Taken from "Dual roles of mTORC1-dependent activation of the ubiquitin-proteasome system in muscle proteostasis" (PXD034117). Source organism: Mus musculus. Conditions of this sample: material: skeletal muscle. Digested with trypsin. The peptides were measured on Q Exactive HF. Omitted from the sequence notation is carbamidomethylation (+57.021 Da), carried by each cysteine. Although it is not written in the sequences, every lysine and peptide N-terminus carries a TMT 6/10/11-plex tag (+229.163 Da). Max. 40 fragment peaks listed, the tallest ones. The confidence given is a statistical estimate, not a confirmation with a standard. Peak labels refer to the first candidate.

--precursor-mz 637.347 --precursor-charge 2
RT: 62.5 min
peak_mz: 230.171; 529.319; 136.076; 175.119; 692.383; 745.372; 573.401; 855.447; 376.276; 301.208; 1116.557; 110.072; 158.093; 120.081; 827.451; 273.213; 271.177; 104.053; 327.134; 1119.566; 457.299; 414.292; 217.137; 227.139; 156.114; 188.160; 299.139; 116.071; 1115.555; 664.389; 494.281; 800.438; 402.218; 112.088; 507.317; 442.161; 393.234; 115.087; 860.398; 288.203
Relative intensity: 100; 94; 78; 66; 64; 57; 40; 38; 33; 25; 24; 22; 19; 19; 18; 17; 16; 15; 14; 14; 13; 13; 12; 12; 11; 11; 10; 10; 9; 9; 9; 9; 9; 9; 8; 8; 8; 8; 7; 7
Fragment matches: 104.053 imm(M) | 112.088 imm(R-NH3) | 136.076 imm(Y) | 158.093 y1-NH3+ | 175.119 y1+ | 230.171 tag ion | 271.177 y2-NH3+ | 273.213 a1+ | 288.203 y2+ | 299.139 internal YY-CO | 301.208 b1+ | 327.134 internal YY | 402.218 y3-NH3+ | 414.292 b2+ | 442.161 internal DYY | 529.319 b3+ | 664.389 a4+ | 692.383 b4+ | 745.372 y5+ | 827.451 a5+ | 855.447 b5+ | 860.398 y6+
Assignment: ALDYYMLR
Estimated confidence: firm
Modifications: only the fixed ones | Elemental formula: C56[13C]4H93N12[15N]O15S | Monoisotopic mass: 1272.6739 Da | Explained intensity: 72% | Precursor neutral mass: 1272.679 Da